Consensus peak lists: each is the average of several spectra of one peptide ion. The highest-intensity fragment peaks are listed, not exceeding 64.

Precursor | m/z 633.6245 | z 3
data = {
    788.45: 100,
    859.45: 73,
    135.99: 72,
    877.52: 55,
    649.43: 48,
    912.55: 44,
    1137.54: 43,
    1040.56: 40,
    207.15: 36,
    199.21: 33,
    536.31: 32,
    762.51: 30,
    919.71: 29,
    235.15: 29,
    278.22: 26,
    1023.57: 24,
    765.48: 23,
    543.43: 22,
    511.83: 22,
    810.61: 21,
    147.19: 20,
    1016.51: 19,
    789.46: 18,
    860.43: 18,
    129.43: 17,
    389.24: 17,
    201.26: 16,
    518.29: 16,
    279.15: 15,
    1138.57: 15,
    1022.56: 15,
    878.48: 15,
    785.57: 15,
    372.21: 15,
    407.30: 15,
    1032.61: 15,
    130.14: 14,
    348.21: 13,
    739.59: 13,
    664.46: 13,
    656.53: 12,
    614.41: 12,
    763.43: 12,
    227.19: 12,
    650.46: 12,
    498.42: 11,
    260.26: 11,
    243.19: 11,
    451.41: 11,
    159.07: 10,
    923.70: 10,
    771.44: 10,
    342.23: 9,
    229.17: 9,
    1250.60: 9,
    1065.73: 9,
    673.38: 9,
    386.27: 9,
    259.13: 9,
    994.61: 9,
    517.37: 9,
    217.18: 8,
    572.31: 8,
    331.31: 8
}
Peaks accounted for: 147.19 = y(1) +K, 278.22 = y(2) +M, 407.30 = y(3) +E, 536.31 = y(4) +E, 649.43 = y(5) +L, 762.51 = y(6) +L, 877.52 = y(7) +D, 1040.56 = y(8) +Y, 664.46 = y(11) 2+ +TDA, 386.27 = b(3) +NDR, 572.31 = b(4) +W, 673.38 = b(5) +T, 788.45 = b(6) +D, 859.45 = b(7) +A, 1137.54 = b(9) +YD, 1250.60 = b(10) +L, 130.14 = y(1)-NH3, 260.26 = y(2)-H2O, 389.24 = y(3)-H2O, 518.29 = y(4)-H2O, 1023.57 = y(8)-NH3, 511.83 = b(8) 2+ or y(8)-H2O 2+, 1022.56 = b(8) or y(8)-H2O, 135.99 = imm. Y, 159.07 = imm. W, 650.46 = y(5) isotope, 763.43 = y(6) isotope, 789.46 = b(6) isotope, 860.43 = b(7) isotope, 878.48 = y(7) isotope, 1138.57 = b(9) isotope
Match: NDRWTDAYDLLEEMK 99%
Modified residues: none
Explained intensity: 61%
Bonds covered: 12 of 14
Residues whose order the peaks leave open: N1-R3

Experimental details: Source organism: Zea mays. Tandem mass spectra were obtained by HCD. Fragment tolerance: 0.5 m/z.